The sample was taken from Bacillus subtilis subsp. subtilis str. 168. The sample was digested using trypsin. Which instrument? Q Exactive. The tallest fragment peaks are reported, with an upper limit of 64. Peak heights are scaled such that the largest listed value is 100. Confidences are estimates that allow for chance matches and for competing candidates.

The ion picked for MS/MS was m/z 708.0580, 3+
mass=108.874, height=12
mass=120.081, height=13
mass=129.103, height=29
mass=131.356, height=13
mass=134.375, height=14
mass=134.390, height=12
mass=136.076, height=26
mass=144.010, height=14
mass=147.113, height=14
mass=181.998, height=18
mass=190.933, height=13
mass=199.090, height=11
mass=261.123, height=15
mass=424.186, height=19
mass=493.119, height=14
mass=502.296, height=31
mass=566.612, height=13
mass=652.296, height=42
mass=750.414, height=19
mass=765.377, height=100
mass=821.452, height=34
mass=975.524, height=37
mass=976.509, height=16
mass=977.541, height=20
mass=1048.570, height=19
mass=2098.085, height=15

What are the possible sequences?
DPYYILPIVAGVATFVQQK
Probability: 0.99

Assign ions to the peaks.
120.081 → immonium F
129.103 → y1-H2O
136.076 → immonium Y
147.113 → y1
261.123 → int(PY)
424.186 → int(PYY)
502.296 → y4
652.296 → b5
750.414 → y6
765.377 → b6
821.452 → y7
975.524 → b8
977.541 → y9
1048.570 → y10

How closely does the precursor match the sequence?
The calculated value is m/z 708.0576, and the resulting error is +0.5 ppm.

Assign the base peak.
m/z 765.377 is identified as b6, representing the first 6 residues (DPYYIL), charge 1+.

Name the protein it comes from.
Membrane protein insertase MisCA (misCA, Q01625), residues 171 to 189.

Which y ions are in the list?
y1, y4, y6, y7, y9 and y10.